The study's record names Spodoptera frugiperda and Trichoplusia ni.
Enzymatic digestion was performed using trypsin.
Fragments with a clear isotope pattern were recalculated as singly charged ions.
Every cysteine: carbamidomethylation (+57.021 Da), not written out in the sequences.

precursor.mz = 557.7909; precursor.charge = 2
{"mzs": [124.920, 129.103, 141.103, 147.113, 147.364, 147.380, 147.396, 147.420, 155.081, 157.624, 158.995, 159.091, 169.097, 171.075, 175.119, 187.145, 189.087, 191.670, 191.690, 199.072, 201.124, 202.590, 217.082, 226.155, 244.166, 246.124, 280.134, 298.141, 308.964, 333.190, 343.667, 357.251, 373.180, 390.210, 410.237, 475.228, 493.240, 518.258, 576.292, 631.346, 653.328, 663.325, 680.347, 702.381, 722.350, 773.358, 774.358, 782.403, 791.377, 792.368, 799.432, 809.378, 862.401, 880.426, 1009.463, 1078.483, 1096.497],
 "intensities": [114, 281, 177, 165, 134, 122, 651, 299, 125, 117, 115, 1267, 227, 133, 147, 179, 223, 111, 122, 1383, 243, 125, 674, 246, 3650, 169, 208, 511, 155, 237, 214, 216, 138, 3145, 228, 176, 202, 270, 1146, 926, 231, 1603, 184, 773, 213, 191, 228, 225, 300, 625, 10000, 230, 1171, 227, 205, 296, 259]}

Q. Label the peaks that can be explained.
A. y1+ 147.113, y4+ 518.258, y5+ 631.346, y6+ 702.381, y7+ 799.432, b2+ 217.082, y1-H2O+ 129.103, y7-NH3+ 782.403, b2-H2O+ 199.072, b3-H2O+ 298.141, a2+ 189.087, int PA-CO 141.103, int PA 169.097, int PALQ 410.237, int PALQNE 653.328

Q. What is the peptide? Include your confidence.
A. ESVPALQNEK
Confidence: 0.99
Lower-ranked matches: none